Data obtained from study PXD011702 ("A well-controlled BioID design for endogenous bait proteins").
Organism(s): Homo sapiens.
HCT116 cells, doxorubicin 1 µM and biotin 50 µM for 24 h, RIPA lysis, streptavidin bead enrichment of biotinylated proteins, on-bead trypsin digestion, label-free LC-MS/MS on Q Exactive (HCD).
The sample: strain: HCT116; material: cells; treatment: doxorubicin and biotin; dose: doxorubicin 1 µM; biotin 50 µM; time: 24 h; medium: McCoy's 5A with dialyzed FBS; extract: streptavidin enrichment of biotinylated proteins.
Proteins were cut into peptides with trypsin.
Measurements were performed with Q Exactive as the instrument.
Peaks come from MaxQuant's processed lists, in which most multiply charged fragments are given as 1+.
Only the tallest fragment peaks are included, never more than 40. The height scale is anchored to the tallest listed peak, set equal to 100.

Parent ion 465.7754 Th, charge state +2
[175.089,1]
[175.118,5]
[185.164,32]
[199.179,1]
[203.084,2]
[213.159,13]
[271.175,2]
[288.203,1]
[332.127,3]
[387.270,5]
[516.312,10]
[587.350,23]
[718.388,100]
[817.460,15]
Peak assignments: 175.118 -> y1 +R, 288.203 -> y2 +L, 387.270 -> y3 +V, 516.312 -> y4 +E, 587.350 -> y5 +A, 718.388 -> y6 +M, 817.460 -> y7 +V, 213.159 -> b2 +IV, 271.175 -> y2-NH3, 185.164 -> a2, 175.089 -> int MA-CO, 203.084 -> int MA, 332.127 -> int MAE
Plausible peptides: {"IVMAEVLR": "99%"}
Elemental formula: C41H75N11O11S; Intensity explained: 99%; From protein: Bifunctional ligase/repressor BirA (birA, P06709); Location: 155-162; Protein's organism: Escherichia coli; Observed mass: 929.536 Da; Peptide ends: one end was not made by the enzyme; Residues the ladder does not order: none